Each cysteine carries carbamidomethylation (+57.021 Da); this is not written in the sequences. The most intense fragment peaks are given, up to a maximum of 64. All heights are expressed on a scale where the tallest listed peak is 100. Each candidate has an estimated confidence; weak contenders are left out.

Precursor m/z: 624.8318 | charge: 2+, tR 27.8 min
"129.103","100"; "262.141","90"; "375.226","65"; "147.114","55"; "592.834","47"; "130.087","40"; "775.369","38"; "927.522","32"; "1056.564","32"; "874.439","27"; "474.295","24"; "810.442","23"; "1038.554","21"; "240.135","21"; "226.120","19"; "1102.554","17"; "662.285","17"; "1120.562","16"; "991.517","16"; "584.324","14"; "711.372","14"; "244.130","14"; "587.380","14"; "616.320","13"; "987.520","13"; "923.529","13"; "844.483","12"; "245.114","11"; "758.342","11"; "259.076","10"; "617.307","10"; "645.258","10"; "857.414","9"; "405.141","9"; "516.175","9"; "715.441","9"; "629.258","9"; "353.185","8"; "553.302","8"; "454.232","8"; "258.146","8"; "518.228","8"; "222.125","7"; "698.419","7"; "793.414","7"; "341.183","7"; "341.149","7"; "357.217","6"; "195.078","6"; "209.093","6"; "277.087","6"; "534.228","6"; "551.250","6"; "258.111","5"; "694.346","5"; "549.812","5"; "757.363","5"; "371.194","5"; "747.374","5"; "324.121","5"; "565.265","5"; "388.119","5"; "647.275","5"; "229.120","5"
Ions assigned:
- y1-H2O, 129.10
- y2, 262.14
- y3, 375.23
- y1, 147.11
- p-CH4SO^2+, 592.83
- y1-NH3, 130.09
- b6, 775.37
- y8-CH4SO, 927.52
- y9-CH4SO, 1056.56
- b7, 874.44
- y4, 474.30
- b7-CH4SO, 810.44
- b9-CH4SO, 1038.55
- b2-H2O, 240.14
- b9, 1102.55
- b5, 662.29
- y9, 1120.56
- y8, 991.52
- b6-CH4SO, 711.37
- y2-H2O, 244.13
- y5, 587.38
- p-NH3^2+, 616.32
- b8, 987.52
- b8-CH4SO, 923.53
- y7, 844.48
- y2-NH3, 245.11
- b6-NH3, 758.34
- int(EM(+15.99)-H2O), 259.08
- b5-NH3, 645.26
- b7-NH3, 857.41
- y6, 715.44
- int(EQL-H2O), 353.19
- b2, 258.15
- int(M(+15.99)EQL), 518.23
- y6-NH3, 698.42
- b3-CH4SO, 341.18
- y3-H2O, 357.22
- int(EM(+15.99)), 277.09
- b4, 534.23
- int(EQ), 258.11
- b6-H2O, 757.36
- int(EQL), 371.19
- a6, 747.37
- int(LD), 229.12
Peptide candidates:
#1 KEM(+15.99)EQLVLDK (high, 99%)
Mods: oxidation on M3
Chemical formula: C53H93N13O19S
Theoretical neutral mass: 1247.6431 Da
Precursor error: +4.7 ppm
Share of listed intensity explained: 85%
Backbone bonds with an ion: 9 of 9
Order not shown by the fragments: none

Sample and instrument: The sample comes from Homo sapiens. Enzymatic digestion was performed using trypsin. Spectra were acquired by HCD fragmentation.